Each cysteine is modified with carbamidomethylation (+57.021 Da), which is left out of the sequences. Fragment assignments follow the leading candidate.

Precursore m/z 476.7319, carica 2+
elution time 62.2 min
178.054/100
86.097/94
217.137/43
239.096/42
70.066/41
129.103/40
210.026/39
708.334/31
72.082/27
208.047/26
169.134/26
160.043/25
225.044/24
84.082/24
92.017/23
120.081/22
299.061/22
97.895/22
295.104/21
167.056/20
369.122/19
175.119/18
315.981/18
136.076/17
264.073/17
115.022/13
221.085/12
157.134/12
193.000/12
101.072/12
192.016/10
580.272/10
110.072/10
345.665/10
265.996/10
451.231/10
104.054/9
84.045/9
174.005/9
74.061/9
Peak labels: y1 175.119 | y3 451.231 | y4 580.272 | y5 708.334 | y5-H2O^2+ 345.665 | a2 217.137 | E-H2O immonium 84.045 | L/I immonium 86.097 | Q immonium 101.072 | M immonium 104.054 | F immonium 120.081
Proposed sequence: IMQEFER
Confidence: near certain, 98%
Formula: C41H65N11O13S
Monoisotopic mass: 951.4484 Da
Bond coverage: 4 of 6
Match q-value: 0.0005
Neutral mass: 951.449 Da
Order taken from the database: I1-M2, F5-E6

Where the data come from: The sample was prepared from Arabidopsis thaliana. The proteins were cleaved with trypsin. Run on Q Exactive.